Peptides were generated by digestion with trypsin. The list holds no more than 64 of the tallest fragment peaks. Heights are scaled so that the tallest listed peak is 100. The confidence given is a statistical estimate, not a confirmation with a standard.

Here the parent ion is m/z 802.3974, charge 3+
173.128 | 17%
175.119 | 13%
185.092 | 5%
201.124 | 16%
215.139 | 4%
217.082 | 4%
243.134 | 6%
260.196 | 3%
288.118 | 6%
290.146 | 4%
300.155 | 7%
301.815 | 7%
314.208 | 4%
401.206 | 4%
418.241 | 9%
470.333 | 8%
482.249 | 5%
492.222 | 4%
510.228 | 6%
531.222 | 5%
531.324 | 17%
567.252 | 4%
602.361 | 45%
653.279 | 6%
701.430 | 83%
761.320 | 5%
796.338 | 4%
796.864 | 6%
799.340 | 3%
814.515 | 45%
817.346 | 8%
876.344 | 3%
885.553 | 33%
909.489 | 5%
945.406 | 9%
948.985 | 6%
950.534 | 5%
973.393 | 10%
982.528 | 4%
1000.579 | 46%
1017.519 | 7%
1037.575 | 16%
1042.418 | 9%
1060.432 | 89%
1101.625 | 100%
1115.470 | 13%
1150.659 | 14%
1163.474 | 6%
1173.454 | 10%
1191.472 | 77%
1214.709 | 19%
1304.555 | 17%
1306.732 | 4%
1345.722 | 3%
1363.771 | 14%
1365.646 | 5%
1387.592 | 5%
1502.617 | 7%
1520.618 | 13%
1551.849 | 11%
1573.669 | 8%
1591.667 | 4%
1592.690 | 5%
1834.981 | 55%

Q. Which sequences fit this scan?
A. SPSTHGSYQDMITDAIVALKDR
Assignment confidence: 0.99

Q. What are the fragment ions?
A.
- y10, 1101.625
- b10, 1060.432
- y6, 701.430
- b11, 1191.472
- y9, 1000.579
- y5, 602.361
- y7, 814.515
- y8, 885.553
- y11, 1214.709
- b12, 1304.555
- y4, 531.324
- y1, 175.119
- b14, 1520.618
- b11-18, 1173.454
- y3, 418.241
- b10-18, 1042.418
- b9, 945.406
- b8, 817.346
- b15-18, 1573.669
- b14-18, 1502.617
- internal DAI, 300.155
- a11, 1163.474
- internal TDA, 288.118
- b5, 510.228
- b2, 185.092
- b13-18, 1387.592
- internal TD, 217.082
- b15, 1591.667
- b6, 567.252
- b5-18, 492.222
- internal IT, 215.139
- y2, 290.146
- b15^2+, 796.338
- b8-18, 799.340

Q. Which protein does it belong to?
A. Histone H1 (SMACR_05926, A0A8S8ZTV5), residues 34 to 55.

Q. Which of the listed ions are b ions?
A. b2, b5, b6, b8, b9, b10, b11, b12, b14 and b15.

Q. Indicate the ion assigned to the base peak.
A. The annotation at m/z 1101.625 is y10, which stands for the last 10 residues (TDAIVALKDR), charge 1+.